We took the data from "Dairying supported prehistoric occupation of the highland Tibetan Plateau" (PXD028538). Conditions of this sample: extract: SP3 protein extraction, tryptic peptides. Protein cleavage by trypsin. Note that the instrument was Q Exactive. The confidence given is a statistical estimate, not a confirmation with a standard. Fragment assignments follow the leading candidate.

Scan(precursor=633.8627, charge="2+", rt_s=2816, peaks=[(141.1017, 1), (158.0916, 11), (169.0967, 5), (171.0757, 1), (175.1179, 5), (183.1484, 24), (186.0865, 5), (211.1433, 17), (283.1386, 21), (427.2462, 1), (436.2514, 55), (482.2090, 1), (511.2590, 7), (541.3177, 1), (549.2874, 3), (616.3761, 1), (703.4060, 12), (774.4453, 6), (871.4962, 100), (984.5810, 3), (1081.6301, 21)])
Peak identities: 175.1179 [y1 +R], 616.3761 [y6], 703.4060 [y7 +S], 774.4453 [y8 +A], 871.4962 [y9 +P], 436.2514 [y9++], 984.5810 [y10 +L], 1081.6301 [y11 +P], 541.3177 [y11++], 186.0865 [b2 +NA], 283.1386 [b3 +P], 427.2462 [y9-H2O++], 158.0916 [a2], 141.1017 [int(AP-CO)], 169.0967 [int(AP)], 183.1484 [int(PL-CO)], 211.1433 [int(PL)]
Proposed peptide: NAPLPASSAGLLR, confident, 99%
Calculated monoisotopic mass: 1265.7092 Da
Precursor error: +1.3 ppm
Bond coverage: 7 of 12
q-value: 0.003